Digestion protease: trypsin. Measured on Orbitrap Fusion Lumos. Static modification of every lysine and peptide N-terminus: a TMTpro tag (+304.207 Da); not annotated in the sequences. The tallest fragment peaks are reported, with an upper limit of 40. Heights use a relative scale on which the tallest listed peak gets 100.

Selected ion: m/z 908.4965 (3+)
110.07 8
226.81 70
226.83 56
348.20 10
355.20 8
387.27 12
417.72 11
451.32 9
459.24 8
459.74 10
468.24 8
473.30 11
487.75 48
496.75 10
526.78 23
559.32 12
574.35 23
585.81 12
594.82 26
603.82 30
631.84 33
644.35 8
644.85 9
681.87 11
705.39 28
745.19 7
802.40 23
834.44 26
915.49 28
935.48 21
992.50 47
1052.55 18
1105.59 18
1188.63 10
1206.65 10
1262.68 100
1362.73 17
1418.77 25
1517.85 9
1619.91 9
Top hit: PATMETGLTVGVPLHINEGDVLR
Confidence: 99%
Elemental formula: C113[13C]7H200N30[15N]2O37S; Theoretical neutral mass: 2722.4648 Da; Precursor mass error: +1.0 ppm; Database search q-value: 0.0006; Protein match: Elongation factor P (efp, Q6MKB4); Protein positions: 151-173; Organism: Bdellovibrio bacteriovorus; Measured neutral mass: 2722.468 Da
Identified fragments: Imm-H at 110.07, PLH internal at 348.20, y_3 at 387.27, b_2 at 473.30, y_9^2 at 526.78, y_5 at 559.32, b_3 at 574.35, y_11^2 at 631.84, b_4 at 705.39, y_7 at 802.40, b_5 at 834.44, y_8 at 915.49, b_6 at 935.48, b_7 at 992.50, y_9 at 1052.55, b_8 at 1105.59, b_9-H2O at 1188.63, b_9 at 1206.65, y_11 at 1262.68, b_11 at 1362.73, y_13 at 1418.77, y_14 at 1517.85